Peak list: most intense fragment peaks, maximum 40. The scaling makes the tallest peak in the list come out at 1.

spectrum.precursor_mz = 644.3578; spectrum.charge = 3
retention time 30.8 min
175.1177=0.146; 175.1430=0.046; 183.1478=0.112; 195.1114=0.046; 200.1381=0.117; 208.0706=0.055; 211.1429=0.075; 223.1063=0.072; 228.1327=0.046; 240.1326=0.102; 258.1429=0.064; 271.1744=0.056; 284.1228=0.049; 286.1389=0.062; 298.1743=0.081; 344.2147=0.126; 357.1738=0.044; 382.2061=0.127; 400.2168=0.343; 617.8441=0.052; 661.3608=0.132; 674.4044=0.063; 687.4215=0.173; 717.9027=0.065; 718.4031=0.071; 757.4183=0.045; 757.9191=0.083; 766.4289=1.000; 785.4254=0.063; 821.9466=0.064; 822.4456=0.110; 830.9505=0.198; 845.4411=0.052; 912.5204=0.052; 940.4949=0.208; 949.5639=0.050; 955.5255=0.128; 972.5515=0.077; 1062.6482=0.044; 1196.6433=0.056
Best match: AAKEPLSYVGIN(+0.98)SVGLRR
ID confidence: fairly high
Close rivals: none
Molecular formula: C85H143N25O26; Error: -6.2 ppm; Share of listed intensity explained: 81%; Backbone bonds with an ion: 8 of 17; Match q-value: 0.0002; Species: Flavobacterium johnsoniae; Stretches of unproven order: A1-K3, Y8-V9, G10-N12, S13-R17
Ions assigned: y1 (175.1177) | internal PL-28 (183.1478) | internal AK (200.1381) | internal PL (211.1429) | b5-18(2+) (240.1326) | internal KE (258.1429) | b3 (271.1744) | internal GIN(+0.98) (286.1389) | internal PLS (298.1743) | y6(2+) (344.2147) | b4-18 (382.2061) | b4 (400.2168) | y11(2+) (617.8441) | y12(2+) (661.3608) | y6 (687.4215) | y13(2+) (717.9027) | y13(2+) isotope (718.4031) | y14-18(2+) (757.4183) | y14-17(2+) (757.9191) | y14(2+) (766.4289) | y7-17 (785.4254) | y15-18(2+) (821.9466) | y15-18(2+) isotope (822.4456) | y15(2+) (830.9505) | y9-17 (955.5255) | y9 (972.5515)

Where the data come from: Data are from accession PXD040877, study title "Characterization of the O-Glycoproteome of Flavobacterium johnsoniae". Species sampled: Flavobacterium johnsoniae UW101. The sample: strain: UW101; material: soluble fraction; extract: SDS-PAGE gel bands, trypsin digest. The protease used was trypsin. Analysis was carried out on Orbitrap Fusion Lumos.